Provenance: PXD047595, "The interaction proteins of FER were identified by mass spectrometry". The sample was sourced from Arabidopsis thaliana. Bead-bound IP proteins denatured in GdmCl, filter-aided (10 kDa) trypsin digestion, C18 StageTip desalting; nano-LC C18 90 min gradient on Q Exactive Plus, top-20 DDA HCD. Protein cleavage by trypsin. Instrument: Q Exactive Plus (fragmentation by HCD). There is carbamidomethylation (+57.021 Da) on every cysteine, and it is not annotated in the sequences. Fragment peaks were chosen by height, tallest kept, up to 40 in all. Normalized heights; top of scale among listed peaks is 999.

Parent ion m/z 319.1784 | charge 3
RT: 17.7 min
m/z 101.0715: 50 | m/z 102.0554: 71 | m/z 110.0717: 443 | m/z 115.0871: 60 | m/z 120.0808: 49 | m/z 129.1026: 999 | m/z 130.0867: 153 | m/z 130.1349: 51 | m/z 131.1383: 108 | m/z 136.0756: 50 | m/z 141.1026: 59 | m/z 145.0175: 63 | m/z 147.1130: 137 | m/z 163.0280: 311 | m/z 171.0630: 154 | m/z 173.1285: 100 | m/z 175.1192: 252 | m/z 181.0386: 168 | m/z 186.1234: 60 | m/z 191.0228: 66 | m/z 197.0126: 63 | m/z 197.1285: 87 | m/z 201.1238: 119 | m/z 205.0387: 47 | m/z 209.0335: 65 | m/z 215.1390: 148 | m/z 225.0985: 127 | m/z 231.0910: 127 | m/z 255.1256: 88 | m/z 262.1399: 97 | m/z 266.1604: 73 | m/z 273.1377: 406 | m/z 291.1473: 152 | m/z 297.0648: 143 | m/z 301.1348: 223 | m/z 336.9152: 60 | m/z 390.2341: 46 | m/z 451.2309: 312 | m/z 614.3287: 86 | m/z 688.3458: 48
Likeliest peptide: VELSHKDK
Reliability: 0.98
Monoisotopic mass: 954.5134 Da
Marked peaks: 102.0554 [imm. E]; 110.0717 [imm. H]; 129.1026 [y(1)-H2O]; 130.0867 [y(1)-NH3]; 147.1130 [y(1)]; 201.1238 [a(2)]; 262.1399 [y(2)]; 390.2341 [y(3)]; 614.3287 [y(5)]